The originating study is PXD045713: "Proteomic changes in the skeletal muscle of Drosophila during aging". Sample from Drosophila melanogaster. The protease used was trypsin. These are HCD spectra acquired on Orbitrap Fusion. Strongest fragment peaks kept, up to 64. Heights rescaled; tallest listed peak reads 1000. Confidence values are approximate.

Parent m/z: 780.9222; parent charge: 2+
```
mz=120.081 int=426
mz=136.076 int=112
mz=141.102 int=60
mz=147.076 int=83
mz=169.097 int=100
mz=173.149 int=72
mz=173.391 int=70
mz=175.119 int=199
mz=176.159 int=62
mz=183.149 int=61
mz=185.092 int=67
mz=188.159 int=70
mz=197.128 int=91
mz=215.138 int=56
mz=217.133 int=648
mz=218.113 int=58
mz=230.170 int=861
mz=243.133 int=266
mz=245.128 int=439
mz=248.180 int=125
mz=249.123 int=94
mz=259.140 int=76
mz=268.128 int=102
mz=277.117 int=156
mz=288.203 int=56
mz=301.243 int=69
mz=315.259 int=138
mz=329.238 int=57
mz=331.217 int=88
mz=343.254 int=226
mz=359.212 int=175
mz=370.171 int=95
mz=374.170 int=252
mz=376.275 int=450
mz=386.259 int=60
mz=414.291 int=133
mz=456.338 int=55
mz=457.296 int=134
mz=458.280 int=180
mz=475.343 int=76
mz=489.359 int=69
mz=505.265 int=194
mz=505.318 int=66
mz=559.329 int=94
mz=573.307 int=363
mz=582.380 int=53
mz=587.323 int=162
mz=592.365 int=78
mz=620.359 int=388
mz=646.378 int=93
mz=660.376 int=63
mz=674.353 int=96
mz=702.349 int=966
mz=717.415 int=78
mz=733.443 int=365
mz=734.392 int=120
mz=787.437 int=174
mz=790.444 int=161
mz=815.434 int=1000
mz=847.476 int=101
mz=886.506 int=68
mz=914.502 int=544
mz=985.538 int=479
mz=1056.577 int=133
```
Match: (tmt)-EVDEIVAAPFEL (near certain)
Elemental formula: C69[13C]4H114N13[15N]O23 | Theoretical neutral mass: 1559.8286 Da | Precursor error: +0.8 ppm | Backbone bonds with an ion: 8 of 11 | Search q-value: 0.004 | Neutral mass: 1559.830 Da | Residues whose order the peaks leave open: P9-L12
Assigned peaks: y4 at 505.265, b1 at 359.212, b2 at 458.280, b3 at 573.307, b4 at 702.349, b5 at 815.434, b6 at 914.502, b7 at 985.538, b8 at 1056.577, y2-H2O at 243.133, a1 at 331.217, a4 at 674.353, a5 at 787.437, a6 at 886.506, int PFE at 374.170, imm(F) at 120.081, intact tag at 230.170